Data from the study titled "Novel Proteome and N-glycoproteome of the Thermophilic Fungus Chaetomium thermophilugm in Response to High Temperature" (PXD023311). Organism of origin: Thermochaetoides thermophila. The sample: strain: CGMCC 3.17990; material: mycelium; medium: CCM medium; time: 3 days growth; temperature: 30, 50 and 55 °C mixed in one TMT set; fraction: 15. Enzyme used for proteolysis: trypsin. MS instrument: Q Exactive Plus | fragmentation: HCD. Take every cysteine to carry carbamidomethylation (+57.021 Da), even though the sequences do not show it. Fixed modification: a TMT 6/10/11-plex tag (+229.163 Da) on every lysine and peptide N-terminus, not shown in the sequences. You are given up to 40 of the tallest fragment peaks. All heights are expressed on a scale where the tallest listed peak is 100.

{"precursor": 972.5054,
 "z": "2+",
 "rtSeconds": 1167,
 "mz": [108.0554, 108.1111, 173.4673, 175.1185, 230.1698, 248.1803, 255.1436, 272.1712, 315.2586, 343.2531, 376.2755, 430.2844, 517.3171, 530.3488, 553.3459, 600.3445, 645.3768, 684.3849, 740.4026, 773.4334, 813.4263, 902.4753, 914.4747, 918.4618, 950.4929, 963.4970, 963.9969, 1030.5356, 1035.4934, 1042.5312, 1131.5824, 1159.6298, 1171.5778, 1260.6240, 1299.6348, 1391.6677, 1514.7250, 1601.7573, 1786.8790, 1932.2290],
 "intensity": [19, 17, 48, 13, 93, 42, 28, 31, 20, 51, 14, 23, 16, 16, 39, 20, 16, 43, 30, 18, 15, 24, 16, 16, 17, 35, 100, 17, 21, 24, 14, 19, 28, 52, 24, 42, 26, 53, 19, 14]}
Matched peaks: 175.1185 y1; 272.1712 y2; 553.3459 y5; 684.3849 y6; 813.4263 y7; 914.4747 y8; 1042.5312 y9; 1171.5778 y10; 1299.6348 y11; 1514.7250 y13; 1601.7573 y14; 343.2531 b1; 430.2844 b2; 517.3171 b3; 645.3768 b4; 773.4334 b5; 902.4753 b6; 1030.5356 b7; 1131.5824 b8; 1260.6240 b9; 1391.6677 b10; 255.1436 y2-NH3; 315.2586 a1; 963.4970 parent-H2O++; 963.9969 parent-NH3++; 230.1698 tag ion
Candidate: LSSQQEQTEMPLAPR, almost certain
Modified residues: only the fixed ones | Elemental formula: C79[13C]4H139N22[15N]O28S | Precursor error: -1.2 ppm | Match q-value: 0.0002 | Species: Chaetomium thermophilum